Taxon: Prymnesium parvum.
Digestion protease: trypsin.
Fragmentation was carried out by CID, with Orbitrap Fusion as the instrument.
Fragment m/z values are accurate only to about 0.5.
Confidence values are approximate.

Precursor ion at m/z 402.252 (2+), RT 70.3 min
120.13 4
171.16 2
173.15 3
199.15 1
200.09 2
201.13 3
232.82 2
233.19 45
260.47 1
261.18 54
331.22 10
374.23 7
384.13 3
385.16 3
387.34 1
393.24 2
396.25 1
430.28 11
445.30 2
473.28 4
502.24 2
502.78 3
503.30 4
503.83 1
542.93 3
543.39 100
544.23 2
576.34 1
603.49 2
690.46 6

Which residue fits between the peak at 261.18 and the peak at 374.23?
The spacing of 113.05 matches leucine or isoleucine (L/I), whose residue mass is 113.08.

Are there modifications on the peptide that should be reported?
No modifications to list.

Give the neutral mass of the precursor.
Neutral mass: 802.489 Da; formula: (m/z − 1.00728) × 2.

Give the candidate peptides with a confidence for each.
LFLVPSK
Confidence: 99%

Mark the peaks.
331.22 = y3 +PSK, 430.28 = y4 +V, 543.39 = y5 +L, 690.46 = y6 +F, 261.18 = b2 +LF, 374.23 = b3 +L, 473.28 = b4 +V, 233.19 = a2, 393.24 = precursor-H2O 2+, 120.13 = immonium F, 544.23 = y5 M+1

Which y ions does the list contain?
y3, y4, y5 and y6.

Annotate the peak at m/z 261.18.
The ion b2 accounts for m/z 261.18: the first 2 residues (LF), charge 1+.

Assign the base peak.
That's y5 at m/z 543.39, in other words the last 5 residues (LVPSK), charge 1+.

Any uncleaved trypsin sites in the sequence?
No site was missed.